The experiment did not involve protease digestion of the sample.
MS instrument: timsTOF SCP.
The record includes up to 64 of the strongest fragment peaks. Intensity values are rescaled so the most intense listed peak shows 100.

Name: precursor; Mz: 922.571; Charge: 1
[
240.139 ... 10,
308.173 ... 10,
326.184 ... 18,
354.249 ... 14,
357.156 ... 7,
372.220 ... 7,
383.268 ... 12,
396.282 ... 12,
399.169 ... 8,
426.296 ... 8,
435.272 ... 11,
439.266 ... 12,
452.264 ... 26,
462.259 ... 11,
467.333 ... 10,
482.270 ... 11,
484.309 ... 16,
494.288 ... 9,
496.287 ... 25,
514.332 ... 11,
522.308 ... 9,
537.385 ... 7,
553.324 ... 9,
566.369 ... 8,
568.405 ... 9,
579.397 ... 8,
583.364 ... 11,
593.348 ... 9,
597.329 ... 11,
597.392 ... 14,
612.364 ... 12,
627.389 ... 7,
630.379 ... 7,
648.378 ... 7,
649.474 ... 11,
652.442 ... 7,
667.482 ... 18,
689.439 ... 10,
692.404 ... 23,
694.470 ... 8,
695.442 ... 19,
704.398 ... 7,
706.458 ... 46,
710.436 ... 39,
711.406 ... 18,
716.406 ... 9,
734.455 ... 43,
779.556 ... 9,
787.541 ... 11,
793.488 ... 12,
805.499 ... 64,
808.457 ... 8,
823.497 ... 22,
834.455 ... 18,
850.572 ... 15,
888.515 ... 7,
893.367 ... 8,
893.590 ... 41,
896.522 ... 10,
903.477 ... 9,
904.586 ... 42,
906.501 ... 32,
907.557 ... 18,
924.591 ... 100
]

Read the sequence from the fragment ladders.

The precursor appears at m/z 922.571 with charge 1+; its neutral mass is 921.564 Da.

In the y series, reading runs from the C-terminus and begins at water plus a proton (19.018):
y ion 326.184: +307.166 = residues not identified by this step
y ion 439.266: +113.082 = L/I
y ion 496.287: +57.021 = G
y ion 597.329: +101.042 = T
y ion 823.497: +226.168 = possibly L/I + L/I
From the end of the y ladder to the whole peptide (MH+): 99.07 = V

b series read N-terminus first; origin at a proton (1.007):
b ion 484.309: +483.302 = residues not identified by this step
b ion 597.392: +113.083 = L/I
b ion 734.455: +137.063 = H
b ion 805.499: +71.044 = A
Delta mass, final b ion to full peptide (MH+ minus water): 99.06 = V

These steps get as far as V[gap 226.168]TGLHAV, leaving the gaps open. Leu and Ile weigh the same, so both are written L.

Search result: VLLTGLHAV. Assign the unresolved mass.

226.168: LL, 226.168 by calculation
The peptide's calculated mass is 921.565 Da.

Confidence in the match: 0.99
Fragment ions: [(326.184, "y3+ +HAV"), (439.266, "y4+ +L"), (496.287, "y5+ +G"), (597.329, "y6+ +T"), (710.436, "y7+ +L"), (823.497, "y8+ +L"), (484.309, "b5+"), (597.392, "b6+ +L"), (734.455, "b7+ +H"), (805.499, "b8+ +A"), (308.173, "y3-H2O+"), (692.404, "y7-H2O+"), (579.397, "b6-H2O+"), (706.458, "a7+"), (904.586, "parent-H2O+")]